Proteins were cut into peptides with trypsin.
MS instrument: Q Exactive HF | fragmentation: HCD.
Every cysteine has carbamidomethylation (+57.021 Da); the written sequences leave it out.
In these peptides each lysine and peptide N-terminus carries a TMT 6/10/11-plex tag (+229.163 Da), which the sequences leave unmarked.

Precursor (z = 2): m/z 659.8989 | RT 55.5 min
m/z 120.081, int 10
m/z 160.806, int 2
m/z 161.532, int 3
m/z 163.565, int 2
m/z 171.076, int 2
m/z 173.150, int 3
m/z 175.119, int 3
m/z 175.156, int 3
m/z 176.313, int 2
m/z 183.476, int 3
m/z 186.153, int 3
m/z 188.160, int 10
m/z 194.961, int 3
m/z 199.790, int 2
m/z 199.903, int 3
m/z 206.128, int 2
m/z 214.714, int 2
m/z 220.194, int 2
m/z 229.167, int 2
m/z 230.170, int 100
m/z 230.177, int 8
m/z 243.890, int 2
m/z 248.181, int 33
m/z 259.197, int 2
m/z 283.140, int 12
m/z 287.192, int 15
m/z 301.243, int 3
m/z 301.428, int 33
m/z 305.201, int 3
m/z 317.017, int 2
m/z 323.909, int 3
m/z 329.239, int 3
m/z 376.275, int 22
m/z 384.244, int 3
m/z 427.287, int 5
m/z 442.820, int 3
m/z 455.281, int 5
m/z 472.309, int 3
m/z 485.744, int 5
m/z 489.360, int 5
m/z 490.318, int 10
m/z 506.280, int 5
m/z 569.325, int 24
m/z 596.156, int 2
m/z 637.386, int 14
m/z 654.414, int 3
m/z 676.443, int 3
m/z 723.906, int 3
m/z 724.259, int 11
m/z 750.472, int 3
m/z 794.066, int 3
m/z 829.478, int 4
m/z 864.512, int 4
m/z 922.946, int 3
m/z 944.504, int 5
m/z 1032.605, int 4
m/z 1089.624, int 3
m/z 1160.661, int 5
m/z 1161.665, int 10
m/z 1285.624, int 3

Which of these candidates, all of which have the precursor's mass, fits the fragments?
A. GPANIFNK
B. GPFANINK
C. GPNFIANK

GPANIFNK, choice A.

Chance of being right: 0.99
Ions assigned: 120.081 [immonium F] | 230.170 [tag ion] | 259.197 [a1] | 283.140 [int PAN] | 287.192 [b1] | 376.275 [y1] | 384.244 [b2] | 427.287 [a3] | 455.281 [b3] | 472.309 [y2-H2O] | 490.318 [y2] | 569.325 [b4] | 637.386 [y3] | 750.472 [y4] | 829.478 [b6] | 864.512 [y5] | 1032.605 [y7]